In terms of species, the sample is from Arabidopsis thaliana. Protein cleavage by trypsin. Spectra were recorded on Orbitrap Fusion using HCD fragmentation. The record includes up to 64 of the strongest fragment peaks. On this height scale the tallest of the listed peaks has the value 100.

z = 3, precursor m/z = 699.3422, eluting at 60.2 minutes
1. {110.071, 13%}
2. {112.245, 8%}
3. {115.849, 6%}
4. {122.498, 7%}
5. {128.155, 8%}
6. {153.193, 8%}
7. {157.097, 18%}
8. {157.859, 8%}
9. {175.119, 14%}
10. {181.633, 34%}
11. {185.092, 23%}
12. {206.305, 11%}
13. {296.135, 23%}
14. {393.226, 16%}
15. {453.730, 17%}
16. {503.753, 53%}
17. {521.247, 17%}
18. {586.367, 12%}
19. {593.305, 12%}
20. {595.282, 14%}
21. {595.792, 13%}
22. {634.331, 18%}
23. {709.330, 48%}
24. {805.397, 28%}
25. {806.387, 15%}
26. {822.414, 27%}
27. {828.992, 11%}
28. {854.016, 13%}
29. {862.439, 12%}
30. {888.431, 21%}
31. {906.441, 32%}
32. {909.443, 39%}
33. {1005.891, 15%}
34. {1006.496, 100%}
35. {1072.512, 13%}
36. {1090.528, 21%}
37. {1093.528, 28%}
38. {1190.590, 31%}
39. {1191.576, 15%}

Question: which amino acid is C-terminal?
Arginine, symbol R.

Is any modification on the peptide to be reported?
The answer is no.

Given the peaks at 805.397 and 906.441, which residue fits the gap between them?
A residue mass of 101.048, that of threonine (T), matches the observed gap of 101.044.

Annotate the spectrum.
110.07 is immonium H | 157.10 is PS-CO internal | 175.12 is y1 | 185.09 is PS internal | 296.14 is b3 | 393.23 is y3 | 453.73 is b9++ | 503.75 is y9++ | 521.25 is b5 | 595.28 is y5 | 595.79 is y11++ | 634.33 is b6 | 709.33 is y6 | 805.40 is b8 | 822.41 is y7 | 888.43 is b9-H2O | 906.44 is b9 | 909.44 is y8 | 1006.50 is y9 | 1072.51 is b11-H2O | 1090.53 is b11 | 1093.53 is y10 | 1190.59 is y11

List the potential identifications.
SAHPQIGNTPSPSINSDFAR
Chance of being right: 99%

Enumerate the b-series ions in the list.
b3, b5, b6, b8, b9 and b11.

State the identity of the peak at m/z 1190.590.
It is y11 at m/z 1190.590: the last 11 residues (PSPSINSDFAR), charge 1+.

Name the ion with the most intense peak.
That's y9 at m/z 1006.496, in other words the last 9 residues (PSINSDFAR), charge 1+.